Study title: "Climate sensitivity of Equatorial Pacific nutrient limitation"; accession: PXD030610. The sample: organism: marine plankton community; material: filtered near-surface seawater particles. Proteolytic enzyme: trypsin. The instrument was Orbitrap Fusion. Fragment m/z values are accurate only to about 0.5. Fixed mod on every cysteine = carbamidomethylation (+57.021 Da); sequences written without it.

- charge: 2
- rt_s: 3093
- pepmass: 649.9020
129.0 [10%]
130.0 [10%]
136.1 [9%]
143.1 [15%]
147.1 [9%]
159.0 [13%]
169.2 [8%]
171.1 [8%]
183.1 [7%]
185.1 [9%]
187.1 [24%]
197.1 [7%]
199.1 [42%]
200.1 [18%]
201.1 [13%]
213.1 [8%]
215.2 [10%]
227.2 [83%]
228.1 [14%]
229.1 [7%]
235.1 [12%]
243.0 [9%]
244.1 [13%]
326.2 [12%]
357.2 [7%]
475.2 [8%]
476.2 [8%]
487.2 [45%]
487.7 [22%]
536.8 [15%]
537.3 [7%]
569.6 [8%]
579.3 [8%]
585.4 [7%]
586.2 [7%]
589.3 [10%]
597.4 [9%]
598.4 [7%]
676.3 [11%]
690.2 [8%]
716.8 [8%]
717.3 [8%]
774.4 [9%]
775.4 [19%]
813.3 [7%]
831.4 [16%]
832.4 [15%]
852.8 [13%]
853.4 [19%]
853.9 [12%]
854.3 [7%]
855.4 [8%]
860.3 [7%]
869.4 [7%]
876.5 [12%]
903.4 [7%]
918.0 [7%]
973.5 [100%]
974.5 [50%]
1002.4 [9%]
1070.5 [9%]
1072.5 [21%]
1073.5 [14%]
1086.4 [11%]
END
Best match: ILVPTVSIVTEK
Assignment confidence: 99%
Also possible: -
Elemental formula: C60H107N13O18
Share of listed intensity explained: 48%
Cleavages seen: 8 of 11
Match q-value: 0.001
Order not fixed by the main ion series: V9-E11
Assigned peaks: 129.0 [y1-H2O+]; 147.1 [y1+]; 199.1 [a2+]; 227.2 [b2+]; 326.2 [b3+]; 476.2 [y4+]; 487.2 [y9++]; 536.8 [y10++]; 589.3 [y5+]; 676.3 [y6+]; 775.4 [y7+]; 876.5 [y8+]; 973.5 [y9+]; 974.5 [y9+ 13C]; 1072.5 [y10+]; 1073.5 [y10+ 13C]